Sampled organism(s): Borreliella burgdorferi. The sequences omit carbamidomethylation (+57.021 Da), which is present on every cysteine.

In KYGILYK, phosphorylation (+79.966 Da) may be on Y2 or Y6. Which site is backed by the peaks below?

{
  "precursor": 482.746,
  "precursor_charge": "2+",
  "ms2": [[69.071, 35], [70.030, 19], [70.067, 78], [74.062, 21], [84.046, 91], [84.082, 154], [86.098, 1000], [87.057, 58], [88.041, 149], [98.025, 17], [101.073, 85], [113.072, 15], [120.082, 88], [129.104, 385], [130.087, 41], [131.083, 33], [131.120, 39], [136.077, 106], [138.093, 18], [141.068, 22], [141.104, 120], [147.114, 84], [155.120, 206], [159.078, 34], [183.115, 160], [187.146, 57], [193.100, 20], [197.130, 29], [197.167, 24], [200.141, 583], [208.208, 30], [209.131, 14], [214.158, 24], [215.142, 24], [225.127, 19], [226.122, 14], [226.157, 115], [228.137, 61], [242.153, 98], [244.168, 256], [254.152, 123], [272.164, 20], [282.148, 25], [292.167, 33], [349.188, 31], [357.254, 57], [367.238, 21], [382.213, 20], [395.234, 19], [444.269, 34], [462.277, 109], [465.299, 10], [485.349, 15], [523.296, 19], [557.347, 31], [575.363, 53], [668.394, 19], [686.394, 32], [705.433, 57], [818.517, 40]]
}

Y6 is the site: KYGILY[+79.9663]K. Agreement with b2 at 292.167, b4 at 462.277 and b5 at 575.363 is found for Y6 but not for Y2.

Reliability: 99%
Explained peaks: {"imm K-NH3": 84.082, "imm L/I": 86.098, "y1-H2O": 129.104, "y1-NH3": 130.087, "imm Y": 136.077, "y1": 147.114, "b2": 292.167, "b3": 349.188, "b4-H2O": 444.269, "b4": 462.277, "b5-H2O": 557.347, "b5": 575.363}